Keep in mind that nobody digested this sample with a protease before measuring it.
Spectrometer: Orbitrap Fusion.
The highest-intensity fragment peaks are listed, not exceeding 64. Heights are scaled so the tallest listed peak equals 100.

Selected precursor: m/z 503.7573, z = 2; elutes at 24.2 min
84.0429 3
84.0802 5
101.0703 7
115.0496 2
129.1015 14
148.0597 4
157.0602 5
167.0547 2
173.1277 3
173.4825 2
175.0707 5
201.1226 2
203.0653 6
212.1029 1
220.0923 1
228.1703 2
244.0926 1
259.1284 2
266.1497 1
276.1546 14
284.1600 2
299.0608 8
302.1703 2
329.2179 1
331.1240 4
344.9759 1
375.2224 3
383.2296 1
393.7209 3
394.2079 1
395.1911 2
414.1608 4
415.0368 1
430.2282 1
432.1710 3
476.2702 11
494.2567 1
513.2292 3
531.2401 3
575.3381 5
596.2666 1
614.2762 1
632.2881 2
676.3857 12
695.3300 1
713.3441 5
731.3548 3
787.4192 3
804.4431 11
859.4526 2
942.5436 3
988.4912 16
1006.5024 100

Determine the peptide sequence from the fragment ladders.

Precursor at m/z 503.7573 and 2+, hence neutral mass 1005.500 Da.

y ions: C-terminus first, starting mass water plus a proton (19.018):
y1 148.0597: +129.0419 = E
y2 276.1546: +128.0949 = K
y3 375.2224: +99.0678 = V
y4 476.2702: +101.0478 = T
y5 575.3381: +99.0679 = V
y6 676.3857: +101.0476 = T
y7 804.4431: +128.0574 = Q
Beyond the last y ion, up to the whole peptide (MH+): 202.06 = tentatively A + M, or C + V, or D + S, order unknown

Take a proton (1.007) as the start and read the b series from the N-terminus:
b2 203.0653: +202.0580 = tentatively A + M, or C + V, or D + S, order unknown
b3 331.1240: +128.0587 = Q
b4 432.1710: +101.0470 = T
b5 531.2401: +99.0691 = V
b6 632.2881: +101.0480 = T
b7 731.3548: +99.0667 = V
b8 859.4526: +128.0978 = K
The gap from the last b ion to the whole peptide (MH+, less water) is 129.04, which corresponds to E

These singly charged ions give only part of the sequence: [202.0580 Da]QTVTVKE.

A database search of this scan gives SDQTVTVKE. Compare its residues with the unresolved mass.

The gap of 202.0580 is SD, calculated 202.059.
Its calculated mass is 1005.498 Da, and the precursor gives 1005.500.

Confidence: 0.99
Interpreted peaks: 84.04 -> imm(E-18), 84.08 -> imm(K-17), 101.07 -> imm(Q), 148.06 -> y(1), 175.07 -> a(2), 203.07 -> b(2), 259.13 -> y(2)-17, 276.15 -> y(2), 284.16 -> int. TVT-18, 302.17 -> int. TVT, 329.22 -> int. TVK, 331.12 -> b(3), 375.22 -> y(3), 393.72 -> y(7)-18^2, 394.21 -> y(7)-17^2, 414.16 -> b(4)-18, 430.23 -> b(8)^2, 432.17 -> b(4), 476.27 -> y(4), 513.23 -> b(5)-18, 531.24 -> b(5), 575.34 -> y(5), 614.28 -> b(6)-18, 632.29 -> b(6), 676.39 -> y(6), 713.34 -> b(7)-18, 731.35 -> b(7), 787.42 -> y(7)-17, 804.44 -> y(7), 859.45 -> b(8), 1006.50 -> parent